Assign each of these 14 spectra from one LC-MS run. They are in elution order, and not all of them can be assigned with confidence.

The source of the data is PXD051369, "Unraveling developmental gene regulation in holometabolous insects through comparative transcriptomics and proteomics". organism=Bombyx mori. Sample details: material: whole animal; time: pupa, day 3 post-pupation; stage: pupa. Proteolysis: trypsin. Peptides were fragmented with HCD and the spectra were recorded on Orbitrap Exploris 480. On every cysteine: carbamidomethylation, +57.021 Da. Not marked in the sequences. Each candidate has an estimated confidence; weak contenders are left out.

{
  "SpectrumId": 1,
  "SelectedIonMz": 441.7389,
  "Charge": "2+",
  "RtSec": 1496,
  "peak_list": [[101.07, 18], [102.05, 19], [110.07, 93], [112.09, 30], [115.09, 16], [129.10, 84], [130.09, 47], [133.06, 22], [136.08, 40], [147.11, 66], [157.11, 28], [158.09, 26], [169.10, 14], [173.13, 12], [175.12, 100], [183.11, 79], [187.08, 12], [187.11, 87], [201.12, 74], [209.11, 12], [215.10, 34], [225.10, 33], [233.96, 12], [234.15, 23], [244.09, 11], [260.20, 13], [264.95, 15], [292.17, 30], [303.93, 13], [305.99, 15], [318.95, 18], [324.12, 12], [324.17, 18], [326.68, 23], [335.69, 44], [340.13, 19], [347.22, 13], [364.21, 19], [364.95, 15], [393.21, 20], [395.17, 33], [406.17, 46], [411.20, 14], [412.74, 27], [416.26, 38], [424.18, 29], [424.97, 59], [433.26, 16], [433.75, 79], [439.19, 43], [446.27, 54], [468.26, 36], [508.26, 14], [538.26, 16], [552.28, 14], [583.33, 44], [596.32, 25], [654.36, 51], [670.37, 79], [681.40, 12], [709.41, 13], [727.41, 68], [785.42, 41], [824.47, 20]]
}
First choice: EVADAHIK
ID confidence: medium, 70%
Lower-ranked matches: another sequence or form - very low, 30%
Measured neutral mass: 881.463 Da
Assigned peaks: 102.05 (a1), 110.07 (imm H), 129.10 (y1-H2O), 130.09 (y1-NH3), 147.11 (y1), 201.12 (a2), 260.20 (y2), 583.33 (y5), 654.36 (y6)

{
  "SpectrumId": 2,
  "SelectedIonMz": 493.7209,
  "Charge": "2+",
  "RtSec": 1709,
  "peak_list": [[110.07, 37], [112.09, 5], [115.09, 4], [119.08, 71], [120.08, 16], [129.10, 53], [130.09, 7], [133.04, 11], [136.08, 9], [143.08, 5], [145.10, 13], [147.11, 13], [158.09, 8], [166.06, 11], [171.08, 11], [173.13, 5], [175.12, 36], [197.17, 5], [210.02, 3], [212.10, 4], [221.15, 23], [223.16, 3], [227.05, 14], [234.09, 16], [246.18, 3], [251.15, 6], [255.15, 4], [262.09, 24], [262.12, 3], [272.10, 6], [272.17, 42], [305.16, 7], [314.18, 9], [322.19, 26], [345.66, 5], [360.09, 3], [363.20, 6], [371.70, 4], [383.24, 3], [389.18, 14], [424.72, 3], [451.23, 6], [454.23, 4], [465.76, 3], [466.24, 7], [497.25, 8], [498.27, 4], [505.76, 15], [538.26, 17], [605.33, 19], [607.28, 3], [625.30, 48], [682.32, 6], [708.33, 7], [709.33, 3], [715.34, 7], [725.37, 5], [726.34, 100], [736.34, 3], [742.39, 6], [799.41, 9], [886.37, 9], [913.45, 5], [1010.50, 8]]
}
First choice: unassigned
Measured neutral mass: 985.427 Da

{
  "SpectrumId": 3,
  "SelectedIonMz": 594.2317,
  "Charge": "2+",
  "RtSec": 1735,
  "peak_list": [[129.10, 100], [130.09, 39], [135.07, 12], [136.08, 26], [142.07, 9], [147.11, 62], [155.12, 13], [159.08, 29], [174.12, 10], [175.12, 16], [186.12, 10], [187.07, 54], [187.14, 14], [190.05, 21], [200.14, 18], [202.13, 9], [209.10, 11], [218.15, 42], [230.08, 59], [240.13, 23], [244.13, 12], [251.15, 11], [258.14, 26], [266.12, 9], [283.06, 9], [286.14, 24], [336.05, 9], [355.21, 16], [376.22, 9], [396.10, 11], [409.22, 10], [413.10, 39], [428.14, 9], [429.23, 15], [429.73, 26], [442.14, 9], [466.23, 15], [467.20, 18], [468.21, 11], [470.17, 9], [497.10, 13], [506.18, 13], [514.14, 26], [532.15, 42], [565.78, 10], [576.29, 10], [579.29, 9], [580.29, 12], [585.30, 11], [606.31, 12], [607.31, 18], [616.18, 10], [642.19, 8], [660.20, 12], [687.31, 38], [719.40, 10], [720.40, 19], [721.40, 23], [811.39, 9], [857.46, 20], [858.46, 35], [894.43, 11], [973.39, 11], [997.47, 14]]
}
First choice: not identified
Measured neutral mass: 1186.449 Da

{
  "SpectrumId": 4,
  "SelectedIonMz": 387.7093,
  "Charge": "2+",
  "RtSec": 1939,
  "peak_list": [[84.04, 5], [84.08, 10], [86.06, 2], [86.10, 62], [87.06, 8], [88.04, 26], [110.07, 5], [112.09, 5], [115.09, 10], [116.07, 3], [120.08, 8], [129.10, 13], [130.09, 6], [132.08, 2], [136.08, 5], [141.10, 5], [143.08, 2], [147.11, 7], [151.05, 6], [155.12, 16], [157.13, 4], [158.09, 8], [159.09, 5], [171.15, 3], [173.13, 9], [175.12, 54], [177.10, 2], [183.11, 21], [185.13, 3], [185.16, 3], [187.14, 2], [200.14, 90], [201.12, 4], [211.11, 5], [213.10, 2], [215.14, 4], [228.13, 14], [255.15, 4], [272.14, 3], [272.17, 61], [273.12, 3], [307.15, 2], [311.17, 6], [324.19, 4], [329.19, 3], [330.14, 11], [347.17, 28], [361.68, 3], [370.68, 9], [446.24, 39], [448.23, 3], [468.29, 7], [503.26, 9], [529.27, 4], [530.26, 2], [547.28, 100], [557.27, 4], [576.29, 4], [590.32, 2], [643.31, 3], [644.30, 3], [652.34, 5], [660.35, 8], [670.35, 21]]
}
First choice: NLTVGDR
ID confidence: low, 45%
Lower-ranked matches: another sequence or form - low, 55%
Measured neutral mass: 773.404 Da
Assigned peaks: 86.10 (imm L/I), 87.06 (a1), 88.04 (imm D), 112.09 (imm R-NH3), 158.09 (y1-NH3), 173.13 (int. TV-CO), 175.12 (y1), 183.11 (int. TV-H2O), 187.14 (int. LT-CO), 200.14 (a2), 201.12 (int. TV), 211.11 (b2-NH3), 215.14 (int. LT), 228.13 (b2), 273.12 (y2-NH3), 311.17 (b3-H2O), 329.19 (b3), 330.14 (y3-NH3), 347.17 (y3), 446.24 (y4), 529.27 (y5-H2O), 530.26 (y5-NH3), 547.28 (y5)

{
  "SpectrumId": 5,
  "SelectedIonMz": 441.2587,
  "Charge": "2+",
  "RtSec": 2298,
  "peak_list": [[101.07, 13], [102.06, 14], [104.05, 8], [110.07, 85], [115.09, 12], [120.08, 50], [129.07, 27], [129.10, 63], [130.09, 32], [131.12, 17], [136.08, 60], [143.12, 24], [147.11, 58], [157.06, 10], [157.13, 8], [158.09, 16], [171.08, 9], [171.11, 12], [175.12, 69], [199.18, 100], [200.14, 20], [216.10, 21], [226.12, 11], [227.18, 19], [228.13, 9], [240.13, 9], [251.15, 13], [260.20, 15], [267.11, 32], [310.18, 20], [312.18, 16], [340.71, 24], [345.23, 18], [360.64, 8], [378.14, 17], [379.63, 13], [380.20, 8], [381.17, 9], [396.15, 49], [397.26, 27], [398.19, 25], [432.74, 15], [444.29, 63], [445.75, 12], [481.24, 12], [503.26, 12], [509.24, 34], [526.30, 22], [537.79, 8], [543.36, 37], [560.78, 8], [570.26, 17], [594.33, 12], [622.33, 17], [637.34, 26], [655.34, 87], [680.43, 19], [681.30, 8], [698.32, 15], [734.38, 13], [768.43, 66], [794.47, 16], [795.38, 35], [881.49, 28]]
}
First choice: LLEEHLK
ID confidence: fairly high, 95%
Lower-ranked matches: nothing close
Chemical formula: C40H68N10O12
Measured neutral mass: 880.503 Da
Residues whose order the peaks leave open: none
Assigned peaks: 102.06 (imm E), 110.07 (imm H), 129.10 (y1-H2O), 130.09 (y1-NH3), 147.11 (y1), 199.18 (a2), 227.18 (b2), 260.20 (y2), 380.20 (int. EHL), 397.26 (y3), 509.24 (int. LEEH), 526.30 (y4), 594.33 (a5), 622.33 (b5), 637.34 (y5-H2O), 655.34 (y5), 768.43 (y6)

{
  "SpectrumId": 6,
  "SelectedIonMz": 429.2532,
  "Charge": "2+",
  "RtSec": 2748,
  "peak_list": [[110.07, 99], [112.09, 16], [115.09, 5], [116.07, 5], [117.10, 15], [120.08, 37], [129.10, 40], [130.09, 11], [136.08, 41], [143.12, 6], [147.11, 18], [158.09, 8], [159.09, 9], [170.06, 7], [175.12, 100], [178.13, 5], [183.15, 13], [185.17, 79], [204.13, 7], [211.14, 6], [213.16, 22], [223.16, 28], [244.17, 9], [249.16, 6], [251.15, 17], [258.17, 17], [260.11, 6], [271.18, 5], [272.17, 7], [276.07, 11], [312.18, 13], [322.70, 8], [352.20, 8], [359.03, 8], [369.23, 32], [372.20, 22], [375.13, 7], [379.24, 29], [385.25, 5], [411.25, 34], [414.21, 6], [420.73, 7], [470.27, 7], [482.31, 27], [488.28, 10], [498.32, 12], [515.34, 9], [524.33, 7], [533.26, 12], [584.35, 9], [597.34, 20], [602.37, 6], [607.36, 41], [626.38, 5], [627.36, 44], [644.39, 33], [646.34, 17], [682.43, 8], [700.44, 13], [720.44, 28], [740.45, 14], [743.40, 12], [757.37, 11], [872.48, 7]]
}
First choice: HLGYVLR
ID confidence: low, 45%
Lower-ranked matches: another sequence or form - low, 55%
Measured neutral mass: 856.492 Da
Assigned peaks: 110.07 (imm H), 112.09 (imm R-NH3), 136.08 (imm Y), 158.09 (y1-NH3), 175.12 (y1), 223.16 (a2), 251.15 (b2), 271.18 (y2-NH3), 607.36 (y5), 720.44 (y6)
Likely also present: YLHSNFIVHR [z=3] - 312.18 (y2), 411.25 (y3), 414.21 (b3), 524.33 (y4), 872.48 (y7)

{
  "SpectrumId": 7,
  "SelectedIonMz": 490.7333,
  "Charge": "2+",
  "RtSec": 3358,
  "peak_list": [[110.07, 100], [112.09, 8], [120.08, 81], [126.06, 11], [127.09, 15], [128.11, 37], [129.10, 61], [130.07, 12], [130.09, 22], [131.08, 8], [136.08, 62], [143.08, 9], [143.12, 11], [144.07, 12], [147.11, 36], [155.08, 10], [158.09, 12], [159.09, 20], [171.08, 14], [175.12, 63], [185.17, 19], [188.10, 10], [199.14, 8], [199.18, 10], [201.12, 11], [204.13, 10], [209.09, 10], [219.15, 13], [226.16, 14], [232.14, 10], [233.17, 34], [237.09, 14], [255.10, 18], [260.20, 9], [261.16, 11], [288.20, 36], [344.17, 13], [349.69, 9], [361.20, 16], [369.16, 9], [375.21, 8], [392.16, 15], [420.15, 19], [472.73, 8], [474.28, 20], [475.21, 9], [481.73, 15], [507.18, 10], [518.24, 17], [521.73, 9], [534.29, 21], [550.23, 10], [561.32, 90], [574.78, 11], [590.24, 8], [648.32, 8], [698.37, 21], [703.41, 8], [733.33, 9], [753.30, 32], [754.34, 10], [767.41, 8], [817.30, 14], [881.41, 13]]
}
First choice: unidentified
Measured neutral mass: 979.452 Da

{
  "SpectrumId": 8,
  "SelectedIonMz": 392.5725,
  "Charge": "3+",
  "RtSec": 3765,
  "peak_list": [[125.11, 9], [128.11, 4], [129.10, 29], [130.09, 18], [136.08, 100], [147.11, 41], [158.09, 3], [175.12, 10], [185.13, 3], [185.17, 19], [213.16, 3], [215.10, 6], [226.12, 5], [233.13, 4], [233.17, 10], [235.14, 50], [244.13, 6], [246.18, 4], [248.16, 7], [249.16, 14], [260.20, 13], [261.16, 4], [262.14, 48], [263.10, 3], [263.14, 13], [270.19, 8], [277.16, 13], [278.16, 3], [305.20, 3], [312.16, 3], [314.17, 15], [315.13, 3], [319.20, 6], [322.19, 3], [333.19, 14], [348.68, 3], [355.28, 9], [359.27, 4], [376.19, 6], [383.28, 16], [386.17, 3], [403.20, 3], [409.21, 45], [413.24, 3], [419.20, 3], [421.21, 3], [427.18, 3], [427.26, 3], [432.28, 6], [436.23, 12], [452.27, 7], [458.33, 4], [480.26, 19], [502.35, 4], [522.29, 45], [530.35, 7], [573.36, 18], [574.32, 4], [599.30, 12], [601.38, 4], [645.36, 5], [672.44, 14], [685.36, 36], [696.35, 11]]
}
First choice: EKYPLIIATK
ID confidence: very low, 35%
Lower-ranked matches: another sequence or form - medium, 65%
Measured neutral mass: 1174.696 Da
Assigned peaks: 129.10 (y1-H2O), 130.09 (y1-NH3), 136.08 (imm Y), 147.11 (y1), 248.16 (y2), 319.20 (y3), 403.20 (b3-H2O), 421.21 (b3), 432.28 (y4)

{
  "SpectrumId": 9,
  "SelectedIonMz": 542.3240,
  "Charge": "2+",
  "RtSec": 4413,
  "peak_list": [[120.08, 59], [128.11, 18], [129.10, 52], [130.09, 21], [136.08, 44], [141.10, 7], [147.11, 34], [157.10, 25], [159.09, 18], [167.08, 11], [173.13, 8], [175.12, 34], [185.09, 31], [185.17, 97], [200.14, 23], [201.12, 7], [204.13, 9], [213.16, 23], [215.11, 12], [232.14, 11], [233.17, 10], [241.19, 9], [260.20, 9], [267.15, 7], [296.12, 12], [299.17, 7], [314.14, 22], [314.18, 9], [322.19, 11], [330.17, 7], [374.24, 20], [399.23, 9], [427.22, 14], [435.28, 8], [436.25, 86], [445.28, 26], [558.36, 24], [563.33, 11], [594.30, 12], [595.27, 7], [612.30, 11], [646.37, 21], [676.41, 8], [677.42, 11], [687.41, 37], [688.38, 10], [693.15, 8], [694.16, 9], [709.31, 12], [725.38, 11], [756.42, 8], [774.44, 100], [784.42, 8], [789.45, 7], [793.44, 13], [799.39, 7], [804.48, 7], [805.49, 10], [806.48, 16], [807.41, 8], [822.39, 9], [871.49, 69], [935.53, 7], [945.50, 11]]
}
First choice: LVPSEIANLK
ID confidence: high, 99%
Lower-ranked matches: nothing close
Chemical formula: C49H86N12O15
Measured neutral mass: 1082.633 Da
Residues whose order the peaks leave open: L1-V2
Assigned peaks: 129.10 (y1-H2O), 130.09 (y1-NH3), 147.11 (y1), 157.10 (int. PS-CO), 167.08 (int. PS-H2O), 185.09 (int. PS), 185.17 (a2), 213.16 (b2), 260.20 (y2), 296.12 (int. PSE-H2O), 299.17 (int. IAN), 314.14 (int. PSE), 330.17 (int. SEI), 374.24 (y3), 427.22 (int. PSEI), 436.25 (y8++), 445.28 (y4), 558.36 (y5), 612.30 (int. PSEIAN), 687.41 (y6), 756.42 (y7-H2O), 774.44 (y7), 871.49 (y8)

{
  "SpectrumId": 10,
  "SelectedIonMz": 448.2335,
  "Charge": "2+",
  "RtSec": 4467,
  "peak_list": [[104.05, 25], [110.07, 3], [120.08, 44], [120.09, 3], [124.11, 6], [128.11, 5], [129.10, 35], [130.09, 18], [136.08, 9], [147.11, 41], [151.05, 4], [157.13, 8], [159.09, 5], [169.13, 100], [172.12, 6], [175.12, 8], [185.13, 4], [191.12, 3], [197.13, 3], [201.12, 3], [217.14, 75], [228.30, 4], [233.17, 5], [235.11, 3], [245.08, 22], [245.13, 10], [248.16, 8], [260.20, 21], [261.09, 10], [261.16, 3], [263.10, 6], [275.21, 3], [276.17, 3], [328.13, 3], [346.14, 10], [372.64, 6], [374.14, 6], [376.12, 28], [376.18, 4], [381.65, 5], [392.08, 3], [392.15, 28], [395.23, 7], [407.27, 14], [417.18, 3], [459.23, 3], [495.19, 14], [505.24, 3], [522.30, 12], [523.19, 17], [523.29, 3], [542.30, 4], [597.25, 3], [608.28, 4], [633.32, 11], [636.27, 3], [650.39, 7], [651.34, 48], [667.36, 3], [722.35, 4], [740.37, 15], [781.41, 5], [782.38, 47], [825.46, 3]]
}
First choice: LMEDFIK
ID confidence: high, 98%
Lower-ranked matches: nothing close
Chemical formula: C41H66N8O12S
Measured neutral mass: 894.452 Da
Residues whose order the peaks leave open: none
Assigned peaks: 104.05 (imm M), 120.08 (imm F), 129.10 (y1-H2O), 130.09 (y1-NH3), 147.11 (y1), 217.14 (a2), 233.17 (int. FI-CO), 235.11 (int. DF-CO), 245.08 (int. ED), 245.13 (b2), 260.20 (y2), 261.09 (int. ME), 261.16 (int. FI), 263.10 (int. DF), 374.14 (int. EDF-H2O), 376.12 (int. MED), 392.15 (int. EDF), 407.27 (y3), 522.30 (y4), 523.19 (int. MEDF), 608.28 (a5), 633.32 (y5-H2O), 636.27 (b5), 651.34 (y5), 782.38 (y6)

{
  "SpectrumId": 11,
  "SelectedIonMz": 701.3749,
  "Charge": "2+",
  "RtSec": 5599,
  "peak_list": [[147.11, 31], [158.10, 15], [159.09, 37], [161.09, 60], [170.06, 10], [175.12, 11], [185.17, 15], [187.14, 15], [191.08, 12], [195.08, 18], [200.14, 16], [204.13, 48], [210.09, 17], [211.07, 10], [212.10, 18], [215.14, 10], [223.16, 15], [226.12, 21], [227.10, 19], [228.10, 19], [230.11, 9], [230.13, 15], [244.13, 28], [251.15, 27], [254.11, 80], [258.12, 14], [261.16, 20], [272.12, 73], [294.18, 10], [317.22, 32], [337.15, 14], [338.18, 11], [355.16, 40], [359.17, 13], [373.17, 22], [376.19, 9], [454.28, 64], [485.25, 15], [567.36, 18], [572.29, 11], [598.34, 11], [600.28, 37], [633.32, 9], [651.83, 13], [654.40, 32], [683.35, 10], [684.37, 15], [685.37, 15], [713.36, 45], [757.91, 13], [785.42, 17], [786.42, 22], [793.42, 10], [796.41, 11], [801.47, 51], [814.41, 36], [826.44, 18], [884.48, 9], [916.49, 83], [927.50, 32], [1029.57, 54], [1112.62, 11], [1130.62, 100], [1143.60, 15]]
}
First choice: CRVSITPHLYR
ID confidence: low, 60%
Lower-ranked matches: another sequence or form - low, 40%
Measured neutral mass: 1400.735 Da
Assigned peaks: 338.18 (y2), 485.25 (y8-NH3++), 685.37 (y5), 786.42 (y6), 796.41 (b7-H2O), 814.41 (b7)

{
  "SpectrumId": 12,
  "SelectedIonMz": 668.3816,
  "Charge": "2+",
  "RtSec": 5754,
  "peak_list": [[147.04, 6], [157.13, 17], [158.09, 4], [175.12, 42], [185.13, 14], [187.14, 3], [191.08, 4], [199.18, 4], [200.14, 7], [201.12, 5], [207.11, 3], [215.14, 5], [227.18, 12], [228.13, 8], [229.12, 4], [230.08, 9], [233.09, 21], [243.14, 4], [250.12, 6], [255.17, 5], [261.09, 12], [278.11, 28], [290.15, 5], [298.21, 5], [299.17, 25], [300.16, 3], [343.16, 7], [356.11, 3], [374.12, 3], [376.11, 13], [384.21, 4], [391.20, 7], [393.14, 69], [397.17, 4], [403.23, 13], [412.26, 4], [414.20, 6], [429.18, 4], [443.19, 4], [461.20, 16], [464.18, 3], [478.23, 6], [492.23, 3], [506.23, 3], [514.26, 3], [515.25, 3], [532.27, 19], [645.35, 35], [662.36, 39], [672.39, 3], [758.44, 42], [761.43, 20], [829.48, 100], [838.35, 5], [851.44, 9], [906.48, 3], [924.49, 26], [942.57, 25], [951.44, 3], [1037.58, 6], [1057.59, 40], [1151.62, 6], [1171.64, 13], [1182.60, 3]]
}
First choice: AINLYVPIYNR
ID confidence: medium, 75%
Lower-ranked matches: another sequence or form - very low, 25%
Measured neutral mass: 1334.749 Da
Assigned peaks: 157.13 (a2), 158.09 (y1-NH3), 175.12 (y1), 185.13 (b2), 299.17 (b3), 391.20 (int. NLY), 412.26 (b4), 662.36 (y5), 761.43 (y6), 924.49 (y7), 1037.58 (y8), 1151.62 (y9)

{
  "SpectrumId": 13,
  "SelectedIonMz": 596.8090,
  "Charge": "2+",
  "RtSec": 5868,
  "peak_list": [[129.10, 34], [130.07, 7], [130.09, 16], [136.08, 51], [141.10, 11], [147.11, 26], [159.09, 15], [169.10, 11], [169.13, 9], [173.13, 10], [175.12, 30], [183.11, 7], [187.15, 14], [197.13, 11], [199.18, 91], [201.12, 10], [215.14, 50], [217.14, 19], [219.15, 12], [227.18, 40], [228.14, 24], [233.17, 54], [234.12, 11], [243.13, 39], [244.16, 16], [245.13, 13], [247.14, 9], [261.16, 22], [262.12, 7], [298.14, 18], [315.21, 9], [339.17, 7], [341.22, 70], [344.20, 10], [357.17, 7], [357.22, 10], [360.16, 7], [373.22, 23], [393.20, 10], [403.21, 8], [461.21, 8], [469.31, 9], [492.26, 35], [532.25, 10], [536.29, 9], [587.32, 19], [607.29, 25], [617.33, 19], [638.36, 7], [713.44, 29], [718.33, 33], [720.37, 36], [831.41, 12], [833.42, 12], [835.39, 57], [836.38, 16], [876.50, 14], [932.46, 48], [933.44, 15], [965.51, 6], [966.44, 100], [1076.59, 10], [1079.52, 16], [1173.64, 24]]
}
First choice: LLMDLDVSMR
ID confidence: high, 99%
Lower-ranked matches: nothing close
Chemical formula: C50H89N13O16S2
Measured neutral mass: 1191.603 Da
Residues whose order the peaks leave open: S8-M9
Assigned peaks: 175.12 (y1), 199.18 (a2), 227.18 (b2), 360.16 (int. LMD), 393.20 (y3), 492.26 (y4), 607.29 (y5), 720.37 (y6), 835.39 (y7), 966.44 (y8), 1079.52 (y9)
Likely also present: IEINFPAEYPFKPPK [z=3] - 147.11 (y1), 243.13 (b2), 244.16 (y2), 341.22 (y3), 469.31 (y4), 617.33 (b5), 713.44 (y6), 876.50 (y7), 1076.59 (y9), 1173.64 (y10)

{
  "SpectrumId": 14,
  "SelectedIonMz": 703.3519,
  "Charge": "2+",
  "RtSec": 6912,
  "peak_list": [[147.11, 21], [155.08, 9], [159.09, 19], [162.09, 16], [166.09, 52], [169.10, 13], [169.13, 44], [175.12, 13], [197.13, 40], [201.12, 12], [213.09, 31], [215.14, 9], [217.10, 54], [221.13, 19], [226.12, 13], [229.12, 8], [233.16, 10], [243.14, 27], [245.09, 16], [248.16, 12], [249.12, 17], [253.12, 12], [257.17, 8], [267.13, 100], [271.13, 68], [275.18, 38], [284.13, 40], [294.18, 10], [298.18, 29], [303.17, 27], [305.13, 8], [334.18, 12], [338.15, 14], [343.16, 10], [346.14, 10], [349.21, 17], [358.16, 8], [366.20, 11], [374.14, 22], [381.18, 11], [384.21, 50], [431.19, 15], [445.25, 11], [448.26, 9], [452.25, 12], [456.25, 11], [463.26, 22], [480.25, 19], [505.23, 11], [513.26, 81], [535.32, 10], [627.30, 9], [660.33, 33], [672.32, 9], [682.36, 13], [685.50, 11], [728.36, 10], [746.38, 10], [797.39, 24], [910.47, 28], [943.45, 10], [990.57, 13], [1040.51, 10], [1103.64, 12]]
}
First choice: unassigned
Measured neutral mass: 1404.689 Da